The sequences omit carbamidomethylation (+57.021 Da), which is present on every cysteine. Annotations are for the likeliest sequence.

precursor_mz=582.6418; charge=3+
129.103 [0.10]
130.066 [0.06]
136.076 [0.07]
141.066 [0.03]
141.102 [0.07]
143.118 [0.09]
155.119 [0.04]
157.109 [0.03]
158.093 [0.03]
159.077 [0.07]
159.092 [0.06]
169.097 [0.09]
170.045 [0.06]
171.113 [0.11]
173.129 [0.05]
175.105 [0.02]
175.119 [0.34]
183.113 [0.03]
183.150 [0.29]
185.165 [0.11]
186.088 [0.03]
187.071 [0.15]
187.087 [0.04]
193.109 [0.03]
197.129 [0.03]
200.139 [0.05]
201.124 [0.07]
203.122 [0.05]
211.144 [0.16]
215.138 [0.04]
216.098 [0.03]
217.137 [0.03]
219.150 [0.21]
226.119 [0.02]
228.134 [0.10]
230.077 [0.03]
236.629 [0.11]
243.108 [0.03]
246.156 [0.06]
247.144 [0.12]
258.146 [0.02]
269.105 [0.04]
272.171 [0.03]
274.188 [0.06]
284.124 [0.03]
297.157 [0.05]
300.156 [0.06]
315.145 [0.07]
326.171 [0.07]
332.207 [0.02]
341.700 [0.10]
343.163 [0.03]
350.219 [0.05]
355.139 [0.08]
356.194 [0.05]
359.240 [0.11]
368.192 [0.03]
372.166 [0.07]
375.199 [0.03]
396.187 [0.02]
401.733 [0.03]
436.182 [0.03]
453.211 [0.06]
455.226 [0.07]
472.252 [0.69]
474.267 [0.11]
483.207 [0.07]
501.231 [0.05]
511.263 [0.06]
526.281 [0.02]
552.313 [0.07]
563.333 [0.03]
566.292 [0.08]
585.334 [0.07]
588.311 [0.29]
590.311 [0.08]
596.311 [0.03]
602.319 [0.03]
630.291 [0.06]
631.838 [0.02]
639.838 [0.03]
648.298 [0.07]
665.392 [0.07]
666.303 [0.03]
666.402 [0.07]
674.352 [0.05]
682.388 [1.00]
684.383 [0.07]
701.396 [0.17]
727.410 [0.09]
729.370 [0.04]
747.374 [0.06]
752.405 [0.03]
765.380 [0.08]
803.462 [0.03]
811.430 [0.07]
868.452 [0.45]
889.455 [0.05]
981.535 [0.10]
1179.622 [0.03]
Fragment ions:
175.119	y1 +R
375.199	y3 +AE
472.252	y4 +P
236.629	y4^2+
585.334	y5 +L
682.388	y6 +P
341.700	y6^2+
811.430	y7 +E
868.452	y8 +G
981.535	y9 +I
247.144	b2 +VF
666.303	b7
765.380	b8 +V
157.109	y1-H2O
158.093	y1-NH3
455.226	y4-NH3
648.298	b7-H2O
747.374	b8-H2O
219.150	a2
141.066	int. TG-H2O
141.102	int. PA-CO
143.118	int. IG-CO
159.077	int. TG
169.097	int. PA
171.113	int. IG
183.150	int. PL-CO
187.071	int. GE
211.144	int. PL
258.146	int. TGV
284.124	int. GEP
300.156	int. IGE
Best candidate: VFSSSTGVIGEPLPAER, probability 99%
PTMs: none; Molecular formula: C77H124N20O26; Monoisotopic mass: 1744.8996 Da; Error: +2.3 ppm; Explained intensity: 56%; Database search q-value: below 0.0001; From protein: Arginine biosynthesis bifunctional protein ArgJ (argJ, A1B590); Location: 171-187

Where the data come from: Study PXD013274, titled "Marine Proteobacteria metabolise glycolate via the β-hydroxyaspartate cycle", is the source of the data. Taxon: Paracoccus denitrificans PD1222. Digestion: trypsin. The measurements were made on Q Exactive.